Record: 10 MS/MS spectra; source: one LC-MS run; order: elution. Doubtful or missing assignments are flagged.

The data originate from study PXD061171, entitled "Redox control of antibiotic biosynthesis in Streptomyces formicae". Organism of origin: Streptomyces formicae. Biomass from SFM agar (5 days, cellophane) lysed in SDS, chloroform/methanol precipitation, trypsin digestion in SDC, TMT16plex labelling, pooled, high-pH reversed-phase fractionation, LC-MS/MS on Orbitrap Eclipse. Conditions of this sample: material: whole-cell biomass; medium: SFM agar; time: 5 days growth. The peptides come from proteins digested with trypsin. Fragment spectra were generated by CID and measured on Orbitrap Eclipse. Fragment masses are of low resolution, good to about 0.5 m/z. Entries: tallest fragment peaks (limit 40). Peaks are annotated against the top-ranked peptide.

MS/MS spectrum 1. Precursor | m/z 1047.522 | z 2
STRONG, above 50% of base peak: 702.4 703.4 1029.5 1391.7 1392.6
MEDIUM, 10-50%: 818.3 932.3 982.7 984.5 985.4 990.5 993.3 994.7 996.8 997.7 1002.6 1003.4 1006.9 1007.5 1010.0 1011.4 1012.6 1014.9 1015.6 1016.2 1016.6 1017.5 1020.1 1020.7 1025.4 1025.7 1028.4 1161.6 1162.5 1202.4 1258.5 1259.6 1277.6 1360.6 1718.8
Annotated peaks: 702.4 y6, 932.3 y8 +DD, 1258.5 y12, 1161.6 b10, 1391.7 b12 +DD, 1028.4 b9-H2O
Sequence: [+304.2071]-AGTTVTGPGDDDPESTLR isolated at M+1 [0.60]
Measured neutral mass: 2093.029 Da (M+1 peak)

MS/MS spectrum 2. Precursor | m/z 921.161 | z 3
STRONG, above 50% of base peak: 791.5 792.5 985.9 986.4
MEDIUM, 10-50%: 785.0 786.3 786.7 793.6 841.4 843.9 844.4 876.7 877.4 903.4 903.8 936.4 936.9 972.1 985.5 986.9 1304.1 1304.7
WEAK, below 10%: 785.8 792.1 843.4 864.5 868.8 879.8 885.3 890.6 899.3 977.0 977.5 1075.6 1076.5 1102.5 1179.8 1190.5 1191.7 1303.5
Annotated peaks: 791.5 y5, 890.6 y6 +V, 1075.6 y8 +AN, 1190.5 y9 +D, 864.5 b5, 1102.5 b7 +TH, 843.9 b13++, 936.4 b15++ +AN, 985.9 b16++ +V, 786.3 y13++ or b12++
Sequence: [+304.2071]-VTTEETHSGPQVDANVPAATK[+304.2071] isolated at M+1 [0.85]
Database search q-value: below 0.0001
Measured neutral mass: 2760.461 Da (M+1 peak)

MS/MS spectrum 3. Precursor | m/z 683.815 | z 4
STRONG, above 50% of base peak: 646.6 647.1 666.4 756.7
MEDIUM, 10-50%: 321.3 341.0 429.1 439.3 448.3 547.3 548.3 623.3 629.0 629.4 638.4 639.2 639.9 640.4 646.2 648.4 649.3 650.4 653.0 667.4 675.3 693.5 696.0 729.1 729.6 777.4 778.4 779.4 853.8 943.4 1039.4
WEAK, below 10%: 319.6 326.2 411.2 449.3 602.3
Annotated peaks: 448.3 y3 +C[+57.0215]LR, 547.3 y4 +V, 648.4 y5 +T, 777.4 y6 +E, 638.4 b3 +[+304.2071]-HPV, 319.6 b3++, 653.0 y11-H2O++, 449.3 y3 iso1
Sequence: [+304.2071]-HPVPEADDEDEEDTAETVC[+57.0215]LR isolated at M+1 [0.85]
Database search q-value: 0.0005
Measured neutral mass: 2731.231 Da (M+1 peak)

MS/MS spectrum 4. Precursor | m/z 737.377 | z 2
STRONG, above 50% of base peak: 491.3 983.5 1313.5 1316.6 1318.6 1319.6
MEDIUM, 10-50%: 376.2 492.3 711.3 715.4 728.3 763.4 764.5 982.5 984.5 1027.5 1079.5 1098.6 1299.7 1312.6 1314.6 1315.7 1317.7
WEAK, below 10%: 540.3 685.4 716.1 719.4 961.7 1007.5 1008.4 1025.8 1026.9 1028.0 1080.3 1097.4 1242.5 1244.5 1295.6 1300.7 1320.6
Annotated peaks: 983.5 y9, 1098.6 y10 +D, 376.2 b1 +[+304.2071]-A, 491.3 b2 +D, 1008.4 b7, 1079.5 b8 +A, 1299.7 b10 +GY, 728.3 precursor-H2O++, 984.5 y9 iso1, 1300.7 b10 iso1
Sequence: [+304.2071]-ADGTN[+0.9840]PFAGYR [0.40]; [+304.2071]-ADGTNPFAGYR isolated at M+1 [0.15]
Measured neutral mass: 1472.739 Da

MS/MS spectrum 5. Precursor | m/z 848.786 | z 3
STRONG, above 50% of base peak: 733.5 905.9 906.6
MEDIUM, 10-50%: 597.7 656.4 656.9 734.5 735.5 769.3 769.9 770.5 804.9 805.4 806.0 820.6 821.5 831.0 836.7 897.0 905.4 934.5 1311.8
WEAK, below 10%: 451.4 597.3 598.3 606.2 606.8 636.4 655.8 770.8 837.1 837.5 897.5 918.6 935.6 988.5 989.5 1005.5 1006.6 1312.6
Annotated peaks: 451.4 y1 +K[+304.2071], 636.4 y3 +GQ, 733.5 y4 +P, 820.6 y5 +S, 934.5 y6 +N, 1005.5 y7 +A, 655.8 b10++, 769.3 b12++ +QV, 805.4 b13++ +A, 905.9 b15++ +NS, 988.5 y7-NH3, 597.3 b9-H2O++, 935.6 y6 iso1, 989.5 y7-NH3 iso1
Sequence: [+304.2071]-DGFGQTETAVQVANSPGQK[+304.2071] isolated at M+2 [0.85]
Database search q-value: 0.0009
Measured neutral mass: 2543.336 Da (M+2 peak)

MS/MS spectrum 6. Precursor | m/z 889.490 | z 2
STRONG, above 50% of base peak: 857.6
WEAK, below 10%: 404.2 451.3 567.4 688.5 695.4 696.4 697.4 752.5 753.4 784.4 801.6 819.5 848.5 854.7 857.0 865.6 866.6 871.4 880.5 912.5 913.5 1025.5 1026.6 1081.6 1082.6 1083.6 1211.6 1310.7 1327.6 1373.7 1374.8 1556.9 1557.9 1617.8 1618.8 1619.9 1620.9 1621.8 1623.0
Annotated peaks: 451.3 y1 +K[+304.2071], 695.4 y3 +PM[+15.9949], 752.5 y4 +G, 865.6 y5 +L, 1081.6 y7 +SE, 1373.7 y9 +YE, 404.2 b1 +[+304.2071]-V, 567.4 b2 +Y, 696.4 b3 +E, 912.5 b5 +SE, 1025.5 b6 +L, 1082.6 b7 +G, 848.5 y5-NH3, 697.4 b3 iso1, 1083.6 b7 iso1
Sequence: [+304.2071]-VYESELGPM[+15.9949]K[+304.2071] isolated at M+1 [0.90]
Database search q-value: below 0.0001
Measured neutral mass: 1776.965 Da (M+1 peak)

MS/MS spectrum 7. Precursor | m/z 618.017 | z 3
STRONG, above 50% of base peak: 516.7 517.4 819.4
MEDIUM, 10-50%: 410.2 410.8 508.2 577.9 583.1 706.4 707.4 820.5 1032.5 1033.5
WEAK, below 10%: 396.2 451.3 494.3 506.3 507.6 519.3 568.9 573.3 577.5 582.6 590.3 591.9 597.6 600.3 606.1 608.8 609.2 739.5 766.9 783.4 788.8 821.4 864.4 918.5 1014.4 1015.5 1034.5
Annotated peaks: 506.3 y4, 864.4 y8, 1032.5 y10 +PA, 516.7 y10++, 819.4 b6, 410.2 b6++, 494.3 b8++ +PA, 918.5 y9-NH3, 706.4 y6 or b5, 820.5 b6 iso1
Sequence: [+304.2071]-LSGSGIPAGTSLMVTR isolated at M+1 [0.90]
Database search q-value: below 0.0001
Measured neutral mass: 1851.029 Da (M+1 peak)

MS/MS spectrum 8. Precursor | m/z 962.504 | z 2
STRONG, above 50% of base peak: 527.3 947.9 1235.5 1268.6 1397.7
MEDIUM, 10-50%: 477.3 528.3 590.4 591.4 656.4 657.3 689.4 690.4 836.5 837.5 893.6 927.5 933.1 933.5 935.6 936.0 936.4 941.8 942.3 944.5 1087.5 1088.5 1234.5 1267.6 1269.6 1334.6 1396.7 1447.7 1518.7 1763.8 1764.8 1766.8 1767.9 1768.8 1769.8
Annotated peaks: 527.3 y5, 656.4 y6 +E, 1087.5 y10, 1234.5 y11 +F, 477.3 b2 +[+304.2071]-TA, 590.4 b3 +L, 689.4 b4 +V, 836.5 b5 +F, 893.6 b6 +G, 1267.6 b9 +QMD, 1396.7 b10 +E, 528.3 y5 iso1, 591.4 b3 iso1, 690.4 b4 iso1
Sequence: [+304.2071]-TALVFGQMDEPPGTR isolated at M+1 [0.95]
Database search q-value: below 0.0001
Measured neutral mass: 1922.993 Da (M+1 peak)

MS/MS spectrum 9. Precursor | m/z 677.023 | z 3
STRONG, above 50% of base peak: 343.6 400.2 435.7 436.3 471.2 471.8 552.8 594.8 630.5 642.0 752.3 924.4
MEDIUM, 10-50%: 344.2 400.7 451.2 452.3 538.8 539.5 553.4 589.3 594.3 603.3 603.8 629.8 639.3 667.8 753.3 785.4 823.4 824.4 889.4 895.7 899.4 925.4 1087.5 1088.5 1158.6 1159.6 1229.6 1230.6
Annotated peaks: 589.3 y5, 752.3 y6 +Y, 823.4 y7 +A, 924.4 y8 +T, 1087.5 y9 +Y, 1158.6 y10 +A, 1229.6 y11 +A, 452.3 b1 +[+304.2071]-F, 343.6 b3++ +PH, 400.2 b4++ +L, 435.7 b5++ +A, 471.2 b6++ +A, 552.8 b7++ +Y, 603.3 b8++ +T, 639.3 b9++ +A, 785.4 b11++ +YE, 899.4 b13++ +VE, 753.3 y6 iso1, 925.4 y8 iso1, 1159.6 y10 iso1
Sequence: [+304.2071]-FPHLAAYTAYEVEGR isolated at M+1 [0.99]
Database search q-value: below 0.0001
Measured neutral mass: 2028.047 Da (M+1 peak)

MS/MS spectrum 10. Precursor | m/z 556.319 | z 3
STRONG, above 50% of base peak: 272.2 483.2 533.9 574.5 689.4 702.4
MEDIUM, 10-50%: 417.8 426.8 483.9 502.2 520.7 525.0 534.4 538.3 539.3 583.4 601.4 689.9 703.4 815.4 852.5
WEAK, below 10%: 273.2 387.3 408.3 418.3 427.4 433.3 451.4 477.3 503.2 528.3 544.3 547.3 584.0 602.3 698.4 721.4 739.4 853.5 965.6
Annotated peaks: 272.2 y2 +PR, 387.3 y3 +D, 502.2 y4 +D, 601.4 y5 +V, 702.4 y6 +T, 815.4 y7 +L, 408.3 y7++, 739.4 b4, 852.5 b5 +L, 426.8 b5++, 965.6 b6 +L, 483.2 b6++, 533.9 b7++ +T, 583.4 b8++ +V, 698.4 b10++ +DD, 721.4 b4-H2O, 525.0 b7-H2O++, 574.5 b8-H2O++, 689.4 b10-H2O++, 503.2 y4 iso1, 602.3 y5 iso1, 703.4 y6 iso1, 853.5 b5 iso1
Sequence: [+304.2071]-VFTSLLTVDDPR [0.90]
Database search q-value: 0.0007
Measured neutral mass: 1665.935 Da